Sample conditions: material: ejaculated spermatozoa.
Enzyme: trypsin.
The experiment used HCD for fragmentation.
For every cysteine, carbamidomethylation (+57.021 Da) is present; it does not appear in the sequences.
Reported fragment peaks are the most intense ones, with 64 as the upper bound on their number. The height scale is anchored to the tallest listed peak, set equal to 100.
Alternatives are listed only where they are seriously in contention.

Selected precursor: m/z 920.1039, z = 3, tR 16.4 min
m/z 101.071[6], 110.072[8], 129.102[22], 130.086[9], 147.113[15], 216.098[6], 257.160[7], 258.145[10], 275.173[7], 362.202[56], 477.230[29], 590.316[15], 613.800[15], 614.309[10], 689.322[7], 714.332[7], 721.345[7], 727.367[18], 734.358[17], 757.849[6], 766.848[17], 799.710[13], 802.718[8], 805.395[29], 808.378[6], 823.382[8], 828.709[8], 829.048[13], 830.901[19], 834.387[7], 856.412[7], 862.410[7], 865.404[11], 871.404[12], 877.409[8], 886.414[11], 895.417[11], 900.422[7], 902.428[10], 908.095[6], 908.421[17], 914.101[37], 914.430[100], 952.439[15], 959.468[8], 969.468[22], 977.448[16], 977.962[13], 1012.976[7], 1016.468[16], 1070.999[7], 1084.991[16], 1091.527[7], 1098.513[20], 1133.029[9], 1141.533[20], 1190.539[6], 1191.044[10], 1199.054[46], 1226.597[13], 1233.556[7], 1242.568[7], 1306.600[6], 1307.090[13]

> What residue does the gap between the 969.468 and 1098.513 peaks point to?
Peak-to-peak difference 129.045; matches glutamate (E), residue mass 129.043.

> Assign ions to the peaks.
147.11 → y1
275.17 → y2
362.20 → y3
477.23 → y4
590.32 → y5
727.37 → y6
969.47 → y8
1098.51 → y9
1226.60 → y10
613.80 → y10 2+
757.85 → y12 2+
808.38 → y13 2+
900.42 → y15 2+
977.45 → y17 2+
1012.98 → y18 2+
734.36 → b6
805.40 → b7
959.47 → b9
766.85 → b14 2+
830.90 → b15 2+
895.42 → b16 2+
952.44 → b17 2+
1016.47 → b18 2+
1084.99 → b19 2+
1141.53 → b20 2+
1199.05 → b21 2+
1242.57 → b22 2+
1306.60 → b23 2+
129.10 → y1-H2O
130.09 → y1-NH3
257.16 → y2-H2O
258.15 → y2-NH3
886.41 → b16-H2O 2+
1133.03 → b20-NH3 2+
1190.54 → b21-NH3 2+
1233.56 → b22-H2O 2+
914.10 → precursor-H2O 3+
914.43 → precursor-NH3 3+
216.10 → internal SQ
101.07 → Q immonium
110.07 → H immonium
1191.04 → b21-NH3 2+ M+1

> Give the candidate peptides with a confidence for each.
(-17.03)-QLESHRAPGPSTCQKENQHLDSQK, almost certain, 99%